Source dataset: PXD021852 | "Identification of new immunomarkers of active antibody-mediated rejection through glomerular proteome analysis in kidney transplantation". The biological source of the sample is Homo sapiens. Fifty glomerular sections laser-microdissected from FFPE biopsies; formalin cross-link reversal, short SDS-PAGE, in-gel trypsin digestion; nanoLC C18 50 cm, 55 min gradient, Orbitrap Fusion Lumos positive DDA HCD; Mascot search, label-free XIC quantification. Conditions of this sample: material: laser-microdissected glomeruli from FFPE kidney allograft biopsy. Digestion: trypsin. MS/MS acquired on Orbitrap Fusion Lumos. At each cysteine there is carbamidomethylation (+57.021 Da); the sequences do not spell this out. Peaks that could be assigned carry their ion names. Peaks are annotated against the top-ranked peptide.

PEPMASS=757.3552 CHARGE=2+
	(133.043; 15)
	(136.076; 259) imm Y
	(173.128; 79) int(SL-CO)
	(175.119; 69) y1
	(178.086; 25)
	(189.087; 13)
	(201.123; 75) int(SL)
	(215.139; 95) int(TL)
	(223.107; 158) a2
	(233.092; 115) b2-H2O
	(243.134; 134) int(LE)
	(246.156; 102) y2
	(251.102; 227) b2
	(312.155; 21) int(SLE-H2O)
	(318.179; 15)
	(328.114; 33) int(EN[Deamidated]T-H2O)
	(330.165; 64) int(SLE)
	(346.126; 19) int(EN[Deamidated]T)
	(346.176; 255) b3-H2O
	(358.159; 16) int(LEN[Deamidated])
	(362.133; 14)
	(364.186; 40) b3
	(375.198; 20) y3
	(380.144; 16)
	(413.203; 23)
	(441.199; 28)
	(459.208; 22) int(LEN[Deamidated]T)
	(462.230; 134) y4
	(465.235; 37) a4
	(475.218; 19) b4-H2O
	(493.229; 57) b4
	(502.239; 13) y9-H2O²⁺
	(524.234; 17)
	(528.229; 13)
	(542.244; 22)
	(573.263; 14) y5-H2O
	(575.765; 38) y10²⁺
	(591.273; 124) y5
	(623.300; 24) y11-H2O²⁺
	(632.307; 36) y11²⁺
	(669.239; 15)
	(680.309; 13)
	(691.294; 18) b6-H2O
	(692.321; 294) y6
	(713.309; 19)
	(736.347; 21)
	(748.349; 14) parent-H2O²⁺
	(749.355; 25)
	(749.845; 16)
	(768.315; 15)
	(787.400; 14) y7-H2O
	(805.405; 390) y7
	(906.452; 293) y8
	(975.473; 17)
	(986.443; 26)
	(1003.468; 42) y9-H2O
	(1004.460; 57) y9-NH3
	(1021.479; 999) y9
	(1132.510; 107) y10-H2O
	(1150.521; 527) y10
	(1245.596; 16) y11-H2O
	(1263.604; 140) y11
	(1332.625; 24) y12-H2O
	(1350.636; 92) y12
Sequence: YSLEN[Deamidated]TLTESEAR, very high
Modifications: deamidation on N5; Chemical formula: C63H100N16O27; Calculated monoisotopic mass: 1512.6944 Da; Mass error: +1.0 ppm; Share of listed intensity explained: 94%; Backbone bonds with an ion: 12 of 12; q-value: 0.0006; From protein: Keratin, type I cuticular Ha3-II (KRT33B, Q14525); Protein's organism: Homo sapiens